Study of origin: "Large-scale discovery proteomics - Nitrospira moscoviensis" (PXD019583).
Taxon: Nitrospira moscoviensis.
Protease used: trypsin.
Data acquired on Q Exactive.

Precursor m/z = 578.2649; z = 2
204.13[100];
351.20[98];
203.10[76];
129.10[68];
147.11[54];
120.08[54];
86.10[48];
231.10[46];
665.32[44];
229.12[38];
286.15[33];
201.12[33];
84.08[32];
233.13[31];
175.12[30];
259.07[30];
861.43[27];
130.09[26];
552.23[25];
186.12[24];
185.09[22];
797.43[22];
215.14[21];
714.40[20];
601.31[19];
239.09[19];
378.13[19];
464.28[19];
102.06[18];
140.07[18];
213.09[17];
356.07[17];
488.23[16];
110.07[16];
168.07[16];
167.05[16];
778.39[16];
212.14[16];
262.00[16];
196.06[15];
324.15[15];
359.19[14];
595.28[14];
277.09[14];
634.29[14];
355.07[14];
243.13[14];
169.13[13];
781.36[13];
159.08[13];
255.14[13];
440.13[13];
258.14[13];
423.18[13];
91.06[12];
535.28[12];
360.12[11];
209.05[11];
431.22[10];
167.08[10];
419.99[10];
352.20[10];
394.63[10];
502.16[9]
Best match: TEM[Oxidation]ILEM[Oxidation]EK [0.99]
Mods: oxidation on M3 and oxidation on M7 | Formula: C47H82N10O19S2 | Monoisotopic mass: 1154.5199 Da | Mass error: -4.0 ppm | Explained intensity: 41% | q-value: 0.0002 | Protein: Glutamine synthetase (glnA, A0A0K2G9R8) | Protein's organism: Nitrospira moscoviensis | Residues the ladder does not order: T1-E2, M7-E8
Explained peaks:
204.13[100] <unknown>;
351.20[98] <unknown>;
203.10[76] <a(2)>;
129.10[68] <y(1)-H2O>;
147.11[54] <y(1)>;
120.08[54] <unknown>;
86.10[48] <Imm-L/I>;
231.10[46] <b(2)>;
665.32[44] <y(5)>;
229.12[38] <unknown>;
286.15[33] <unknown>;
201.12[33] <unknown>;
84.08[32] <Imm-K-NH3>;
233.13[31] <unknown>;
175.12[30] <unknown>;
259.07[30] <unknown>;
861.43[27] <y(7)-CH4SO>;
130.09[26] <y(1)-NH3>;
552.23[25] <y(4)>;
186.12[24] <unknown>;
185.09[22] <unknown>;
797.43[22] <unknown>;
215.14[21] <unknown>;
714.40[20] <y(6)-CH4SO>;
601.31[19] <y(5)-CH4SO>;
239.09[19] <unknown>;
378.13[19] <b(3)>;
464.28[19] <unknown>;
102.06[18] <Imm-E>;
140.07[18] <unknown>;
213.09[17] <b(2)-H2O>;
356.07[17] <unknown>;
488.23[16] <y(4)-CH4SO>;
110.07[16] <unknown>;
168.07[16] <unknown>;
167.05[16] <unknown>;
778.39[16] <y(6)>;
212.14[16] <unknown>;
262.00[16] <unknown>;
196.06[15] <unknown>;
324.15[15] <y(5)-H2O++>;
359.19[14] <y(3)-CH4SO>;
595.28[14] <unknown>;
277.09[14] <unknown>;
634.29[14] <unknown>;
355.07[14] <unknown>;
243.13[14] <unknown>;
169.13[13] <unknown>;
781.36[13] <unknown>;
159.08[13] <unknown>;
255.14[13] <unknown>;
440.13[13] <unknown>;
258.14[13] <y(2)-H2O>;
423.18[13] <y(3)>;
91.06[12] <unknown>;
535.28[12] <unknown>;
360.12[11] <b(3)-H2O>;
209.05[11] <unknown>;
431.22[10] <unknown>;
167.08[10] <unknown>;
419.99[10] <unknown>;
352.20[10] <unknown>;
394.63[10] <unknown>;
502.16[9] <unknown>